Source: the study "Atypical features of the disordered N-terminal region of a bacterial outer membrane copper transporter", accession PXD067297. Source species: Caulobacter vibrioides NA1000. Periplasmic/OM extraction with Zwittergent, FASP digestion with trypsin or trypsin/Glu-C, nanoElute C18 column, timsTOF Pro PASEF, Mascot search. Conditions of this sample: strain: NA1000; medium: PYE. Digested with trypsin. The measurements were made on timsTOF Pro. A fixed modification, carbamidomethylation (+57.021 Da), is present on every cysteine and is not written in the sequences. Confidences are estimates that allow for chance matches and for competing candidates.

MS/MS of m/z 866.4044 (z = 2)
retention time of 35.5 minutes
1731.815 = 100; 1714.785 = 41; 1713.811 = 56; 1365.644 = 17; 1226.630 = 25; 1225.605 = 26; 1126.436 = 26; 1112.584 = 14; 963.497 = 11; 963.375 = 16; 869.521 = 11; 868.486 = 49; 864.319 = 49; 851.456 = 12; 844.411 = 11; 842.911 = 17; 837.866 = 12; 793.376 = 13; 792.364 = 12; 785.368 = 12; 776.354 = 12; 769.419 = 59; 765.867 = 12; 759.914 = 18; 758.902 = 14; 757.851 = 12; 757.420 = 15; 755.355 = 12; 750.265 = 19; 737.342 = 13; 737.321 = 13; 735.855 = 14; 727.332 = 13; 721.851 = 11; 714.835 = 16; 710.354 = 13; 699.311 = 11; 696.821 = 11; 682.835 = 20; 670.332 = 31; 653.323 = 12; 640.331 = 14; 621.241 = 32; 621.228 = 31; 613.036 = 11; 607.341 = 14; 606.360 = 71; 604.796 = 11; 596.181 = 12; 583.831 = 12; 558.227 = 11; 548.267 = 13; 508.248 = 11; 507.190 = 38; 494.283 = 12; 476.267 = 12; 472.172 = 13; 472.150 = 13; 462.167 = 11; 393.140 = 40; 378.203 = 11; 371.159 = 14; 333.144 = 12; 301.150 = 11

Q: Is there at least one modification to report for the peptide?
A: No modifications to list.

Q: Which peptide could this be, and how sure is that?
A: LEHLLYVNENGGMGGE
Confidence: 99%

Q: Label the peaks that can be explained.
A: b5 606.360, b6 769.419, b7 868.486, y9 864.319, y4 393.140, y6 507.190, y7 621.228, b12²⁺ 670.332, b10 1225.605, y11 1126.436, y8 750.265, y10 963.375, b13²⁺ 735.855, b13-NH3²⁺ 727.332, b14-H2O²⁺ 755.355, b10-NH3²⁺ 604.796